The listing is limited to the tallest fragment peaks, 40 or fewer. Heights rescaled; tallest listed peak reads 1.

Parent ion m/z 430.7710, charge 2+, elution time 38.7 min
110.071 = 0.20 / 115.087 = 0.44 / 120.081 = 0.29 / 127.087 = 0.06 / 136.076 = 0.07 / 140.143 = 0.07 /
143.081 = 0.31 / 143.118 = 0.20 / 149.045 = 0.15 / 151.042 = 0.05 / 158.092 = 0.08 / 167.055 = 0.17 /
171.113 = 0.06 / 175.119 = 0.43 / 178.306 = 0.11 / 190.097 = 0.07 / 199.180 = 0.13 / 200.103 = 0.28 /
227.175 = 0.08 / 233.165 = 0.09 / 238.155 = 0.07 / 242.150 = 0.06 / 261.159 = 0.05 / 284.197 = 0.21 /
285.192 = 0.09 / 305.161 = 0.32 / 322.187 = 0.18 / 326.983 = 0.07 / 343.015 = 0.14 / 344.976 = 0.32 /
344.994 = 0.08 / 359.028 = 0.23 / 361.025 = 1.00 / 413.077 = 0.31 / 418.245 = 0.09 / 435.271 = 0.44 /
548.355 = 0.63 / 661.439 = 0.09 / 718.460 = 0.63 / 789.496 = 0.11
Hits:
1. AAGLIIFR (99%)
Modifications: none | Molecular formula: C41H69N11O9 | Precursor error: -0.6 ppm | Matched intensity: 62% | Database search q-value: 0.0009 | Source protein: Bis(5'-nucleosyl)-tetraphosphatase [asymmetrical] (O3P69_008194, A0AAW0T0D0) | Organism: Scylla paramamosain | Stretches of unproven order: none
Peak labels:
- 115.09: a2
- 120.08: imm(F)
- 143.08: b2
- 143.12: int. GL-28
- 158.09: y1-17
- 171.11: int. GL
- 175.12: y1
- 199.18: int. LI-28
- 200.10: b3
- 227.18: int. LI
- 233.17: int. IF-28
- 242.15: int. AGL
- 261.16: int. IF
- 284.20: int. GLI
- 305.16: y2-17
- 322.19: y2
- 418.25: y3-17
- 435.27: y3
- 548.36: y4
- 661.44: y5
- 718.46: y6
- 789.50: y7

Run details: The sample was obtained from Scylla paramamosain. Proteins were digested with trypsin. The spectra come from Orbitrap Fusion Lumos, and fragmentation was by HCD.